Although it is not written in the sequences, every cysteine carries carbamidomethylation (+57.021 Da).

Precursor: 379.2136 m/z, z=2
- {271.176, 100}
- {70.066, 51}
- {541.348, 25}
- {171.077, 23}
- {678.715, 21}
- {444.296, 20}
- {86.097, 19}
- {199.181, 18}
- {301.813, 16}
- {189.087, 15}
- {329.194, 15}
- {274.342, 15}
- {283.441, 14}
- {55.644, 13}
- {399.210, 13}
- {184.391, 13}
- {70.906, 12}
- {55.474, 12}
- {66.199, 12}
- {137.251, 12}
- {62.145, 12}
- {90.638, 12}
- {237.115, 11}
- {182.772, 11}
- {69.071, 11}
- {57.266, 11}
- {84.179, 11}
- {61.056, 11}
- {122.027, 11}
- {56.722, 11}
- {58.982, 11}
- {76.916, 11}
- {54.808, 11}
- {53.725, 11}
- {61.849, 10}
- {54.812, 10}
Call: TDPGLVR, 0.80
Neutral mass: 756.413 Da
Ion assignments:
70.066,imm. P
86.097,imm. L/I
189.087,a2
271.176,y5 2+
444.296,y4
541.348,y5

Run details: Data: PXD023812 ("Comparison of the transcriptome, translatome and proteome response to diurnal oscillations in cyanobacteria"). The sample was taken from Synechocystis sp. PCC 6803 substr. GT-I. Digested with trypsin. Measured on Q Exactive HF (HCD).